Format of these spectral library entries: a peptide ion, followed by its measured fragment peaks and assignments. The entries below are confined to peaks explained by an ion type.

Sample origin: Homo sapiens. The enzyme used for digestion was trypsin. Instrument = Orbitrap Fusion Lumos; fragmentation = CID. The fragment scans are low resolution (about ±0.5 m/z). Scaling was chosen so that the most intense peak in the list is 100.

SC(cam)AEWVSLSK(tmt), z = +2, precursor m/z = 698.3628
m/z 376.29, intensità 59 y1
m/z 448.15, intensità 9 b4
m/z 463.24, intensità 96 y2
m/z 576.38, intensità 23 y3
m/z 616.20, intensità 13 b5-H2O
m/z 634.19, intensità 25 b5
m/z 663.45, intensità 100 y4
m/z 689.50, intensità 30 p-H2O²⁺
m/z 715.25, intensità 14 b6-H2O
m/z 733.30, intensità 48 b6
m/z 762.44, intensità 34 y5
m/z 820.35, intensità 21 b7
m/z 915.37, intensità 31 b8-H2O
m/z 933.38, intensità 34 b8
m/z 948.53, intensità 26 y6
m/z 1002.40, intensità 15 b9-H2O
m/z 1020.44, intensità 26 b9
Confidence in the match: firm